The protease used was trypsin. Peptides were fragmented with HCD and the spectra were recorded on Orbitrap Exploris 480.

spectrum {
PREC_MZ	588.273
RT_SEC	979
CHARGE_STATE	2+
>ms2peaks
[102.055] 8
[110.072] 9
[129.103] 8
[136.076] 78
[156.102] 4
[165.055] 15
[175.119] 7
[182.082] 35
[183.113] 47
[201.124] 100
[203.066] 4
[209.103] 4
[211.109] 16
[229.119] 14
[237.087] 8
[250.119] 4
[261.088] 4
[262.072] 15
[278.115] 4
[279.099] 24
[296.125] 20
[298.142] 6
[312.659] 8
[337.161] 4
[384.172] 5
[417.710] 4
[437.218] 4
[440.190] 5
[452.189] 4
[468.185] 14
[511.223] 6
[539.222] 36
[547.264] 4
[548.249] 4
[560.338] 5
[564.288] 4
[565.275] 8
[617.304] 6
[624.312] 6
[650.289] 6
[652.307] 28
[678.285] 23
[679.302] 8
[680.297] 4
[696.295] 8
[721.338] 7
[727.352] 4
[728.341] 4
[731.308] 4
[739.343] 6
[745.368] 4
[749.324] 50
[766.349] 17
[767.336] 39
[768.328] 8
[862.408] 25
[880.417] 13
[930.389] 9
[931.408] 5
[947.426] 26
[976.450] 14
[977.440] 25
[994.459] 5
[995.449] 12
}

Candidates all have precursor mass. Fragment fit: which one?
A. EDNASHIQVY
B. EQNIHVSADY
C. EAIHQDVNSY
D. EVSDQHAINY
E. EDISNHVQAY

Option D. Matching b and y ions: 4 for A, 2 for B, 2 for C, 11 for D and 4 for E.

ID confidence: very high
Assigned peaks:
| m/z | ion |
|---|---|
| 201.124 | a2 |
| 136.076 | imm. Y |
| 749.324 | b7-H2O |
| 767.336 | b7 |
| 182.082 | y1 |
| 947.426 | y8 |
| 977.440 | b9-NH3 |
| 862.408 | b8-H2O |
| 279.099 | y2-NH3 |
| 678.285 | b6-H2O |
| 296.125 | y2 |
| 211.109 | b2-H2O |
| 976.450 | b9-H2O |
| 229.119 | b2 |
| 468.185 | int(SDQH) |
| 880.417 | b8 |
| 110.072 | imm. H |
| 930.389 | y8-NH3 |
| 102.055 | a1 |
| 696.295 | b6 |
| 298.142 | b3-H2O |
| 617.304 | y5 |
| 739.343 | a7 |
| 384.172 | b7(2+) |
| 994.459 | b9 |
| 203.066 | int(SD) |
| 337.161 | int(QHA) |
| 278.115 | y2-H2O |
| 209.103 | int(HA) |
| 745.368 | y6 |
| 452.189 | int(DQHA) |
| 728.341 | y6-NH3 |